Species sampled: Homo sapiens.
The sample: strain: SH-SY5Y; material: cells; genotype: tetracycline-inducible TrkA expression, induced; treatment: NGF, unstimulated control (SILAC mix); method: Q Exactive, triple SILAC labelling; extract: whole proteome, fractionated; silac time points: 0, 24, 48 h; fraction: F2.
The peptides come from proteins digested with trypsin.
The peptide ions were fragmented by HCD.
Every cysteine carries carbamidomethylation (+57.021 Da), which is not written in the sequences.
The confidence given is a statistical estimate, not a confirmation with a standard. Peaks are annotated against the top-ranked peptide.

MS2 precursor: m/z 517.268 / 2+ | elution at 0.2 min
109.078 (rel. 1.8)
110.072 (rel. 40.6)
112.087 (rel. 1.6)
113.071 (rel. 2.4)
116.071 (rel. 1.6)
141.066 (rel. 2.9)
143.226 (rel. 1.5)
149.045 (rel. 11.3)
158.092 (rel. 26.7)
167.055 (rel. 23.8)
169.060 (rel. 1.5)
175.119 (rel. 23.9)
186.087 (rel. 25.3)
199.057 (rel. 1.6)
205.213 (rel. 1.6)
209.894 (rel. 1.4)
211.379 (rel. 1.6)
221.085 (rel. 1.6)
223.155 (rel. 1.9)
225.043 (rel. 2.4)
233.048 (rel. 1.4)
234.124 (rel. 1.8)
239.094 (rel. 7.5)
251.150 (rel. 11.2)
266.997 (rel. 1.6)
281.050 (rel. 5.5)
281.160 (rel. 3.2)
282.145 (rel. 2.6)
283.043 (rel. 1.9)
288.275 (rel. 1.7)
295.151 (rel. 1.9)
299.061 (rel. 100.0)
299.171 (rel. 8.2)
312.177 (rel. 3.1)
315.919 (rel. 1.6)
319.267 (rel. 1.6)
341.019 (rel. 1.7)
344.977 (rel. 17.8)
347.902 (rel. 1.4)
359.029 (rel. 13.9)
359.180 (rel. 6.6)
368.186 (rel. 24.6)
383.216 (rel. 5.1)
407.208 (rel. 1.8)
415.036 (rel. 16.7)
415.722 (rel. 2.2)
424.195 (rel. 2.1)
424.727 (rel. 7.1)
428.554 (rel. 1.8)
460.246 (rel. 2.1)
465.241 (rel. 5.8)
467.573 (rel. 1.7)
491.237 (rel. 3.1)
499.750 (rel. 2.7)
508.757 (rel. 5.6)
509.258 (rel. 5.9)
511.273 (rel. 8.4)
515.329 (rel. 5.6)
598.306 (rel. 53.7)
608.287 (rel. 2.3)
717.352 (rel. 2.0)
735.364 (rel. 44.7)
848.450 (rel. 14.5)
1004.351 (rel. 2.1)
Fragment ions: 598.306 = y5; 735.364 = y6; 110.072 = immonium H; 158.092 = a2; 186.087 = b2; 368.186 = y6++; 175.119 = y1; 848.450 = y7; 251.150 = int(LH); 511.273 = y4; 299.171 = b3; 424.727 = y7++; 359.180 = y6-H2O++; 509.258 = parent-NH3++ iso1; 508.757 = parent-NH3++; 383.216 = y3; 281.160 = b3-H2O; 312.177 = y2; 282.145 = b3-NH3; 415.722 = y7-H2O++; 424.195 = int(HSQA); 460.246 = y8++; 717.352 = y6-H2O; 295.151 = y2-NH3; 223.155 = int(LH-CO); 112.087 = immonium R-NH3; 169.060 = b2-NH3
Peptide matches:
1) NALHSQAHR, probability 0.99
PTMs: none; Calculated mass: 1032.5213 Da; Bonds covered: 8 of 8; Source protein: Retrotransposon-like protein 1 (RTL1, A6NKG5); Residues: 1176-1184; Residues whose order the peaks leave open: none